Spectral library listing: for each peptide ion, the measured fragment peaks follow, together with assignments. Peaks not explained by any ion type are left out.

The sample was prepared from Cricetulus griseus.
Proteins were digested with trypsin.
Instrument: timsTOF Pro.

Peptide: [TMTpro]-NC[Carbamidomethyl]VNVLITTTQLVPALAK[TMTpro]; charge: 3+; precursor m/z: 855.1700
305.2160 4 whole tag
451.3190 12 y1
522.3620 9 y2
635.4300 6 y3
678.3570 6 b3
706.4710 5 y4
780.4760 6 y12^2
792.3950 24 b4
803.5290 100 y5
891.4670 25 b5
902.5980 9 y6
1004.5520 21 b6
1117.6320 22 b7
1201.6500 4 b8-NH3
1218.6780 20 b8
Posterior probability: 99%

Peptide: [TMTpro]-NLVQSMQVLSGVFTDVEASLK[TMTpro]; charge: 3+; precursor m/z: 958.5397
451.3200 85 y1
532.3460 41 b2
564.4040 44 y2
631.4080 58 b3
651.4340 100 y3
722.4700 81 y4
759.4720 63 b4
846.5010 42 b5
851.5180 74 y5
950.5820 35 y6
977.5290 24 b6
1065.6090 37 y7
1105.5900 89 b7
1166.6750 31 y8
1317.7520 71 b9
Posterior probability: 99%

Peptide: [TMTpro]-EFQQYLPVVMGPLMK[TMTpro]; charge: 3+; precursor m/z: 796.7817
136.0760 98 imm. Y
296.1980 10 int PVV
396.7500 6 y4^2
434.2570 24 b1
451.3200 28 y1
581.3240 18 b2
582.3540 45 y2
681.3950 7 a3
695.4460 15 y3
709.3810 48 b3
792.4950 41 y4
809.4400 6 a4
837.4390 100 b4
849.5160 52 y5
972.5120 11 a5
980.5550 22 y6
1000.5040 68 b5
1079.6219 6 y7
1085.5950 4 a6
1113.5890 50 b6
1210.6379 6 b7
1275.7570 15 y9
Posterior probability: 99%